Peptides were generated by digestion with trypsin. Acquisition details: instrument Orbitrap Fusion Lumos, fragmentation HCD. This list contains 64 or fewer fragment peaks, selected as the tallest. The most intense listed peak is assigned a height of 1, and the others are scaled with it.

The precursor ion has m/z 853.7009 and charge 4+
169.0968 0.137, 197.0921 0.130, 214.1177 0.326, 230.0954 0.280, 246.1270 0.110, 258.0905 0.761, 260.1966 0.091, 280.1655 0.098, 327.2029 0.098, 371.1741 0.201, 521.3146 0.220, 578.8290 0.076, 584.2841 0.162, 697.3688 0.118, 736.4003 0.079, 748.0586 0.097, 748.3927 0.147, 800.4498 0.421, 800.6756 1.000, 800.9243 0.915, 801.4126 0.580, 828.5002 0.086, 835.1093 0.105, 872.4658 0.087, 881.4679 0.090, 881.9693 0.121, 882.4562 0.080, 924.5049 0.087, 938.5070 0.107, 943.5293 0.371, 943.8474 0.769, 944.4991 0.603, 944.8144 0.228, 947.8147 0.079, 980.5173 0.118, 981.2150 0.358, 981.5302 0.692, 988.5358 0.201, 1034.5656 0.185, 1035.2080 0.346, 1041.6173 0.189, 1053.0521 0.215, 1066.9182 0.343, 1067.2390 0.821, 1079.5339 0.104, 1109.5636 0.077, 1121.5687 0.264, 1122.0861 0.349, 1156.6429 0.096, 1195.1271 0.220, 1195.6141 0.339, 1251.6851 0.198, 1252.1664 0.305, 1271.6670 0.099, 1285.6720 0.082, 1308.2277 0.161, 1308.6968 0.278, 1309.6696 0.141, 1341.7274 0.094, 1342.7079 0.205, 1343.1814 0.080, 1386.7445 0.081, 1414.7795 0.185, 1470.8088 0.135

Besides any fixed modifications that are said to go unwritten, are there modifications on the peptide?
Yes, list carbamidomethylation on C4.

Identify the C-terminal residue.
Lysine, K.

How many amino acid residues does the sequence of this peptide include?
It has 30 residues.

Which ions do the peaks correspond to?
y2+ 260.20 | y7+ 828.50 | y9+ 1041.62 | y9++ 521.31 | y10+ 1156.64 | y10++ 578.83 | y11+ 1271.67 | y12+ 1342.71 | y13+ 1470.81 | y15++ 881.47 | y17++ 988.54 | y18++ 1053.05 | y19++ 1121.57 | y19+++ 748.06 | y20++ 1195.13 | y21++ 1251.69 | y22++ 1308.23 | y22+++ 872.47 | y24+++ 924.50 | y25++ 1414.78 | y26+++ 981.22 | y27+++ 1034.57 | y28+++ 1066.92 | b2+ 214.12 | b5+ 584.28 | b2-NH3+ 197.09 | int. IGGV 327.20 | int. PC[Carbamidomethyl]I 371.17 | y19+++ isotope 748.39 | y15++ isotope 881.97

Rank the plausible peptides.
  VNPC[Carbamidomethyl]IGGVILFHETLYQKADDGRPFPQVIK, 99%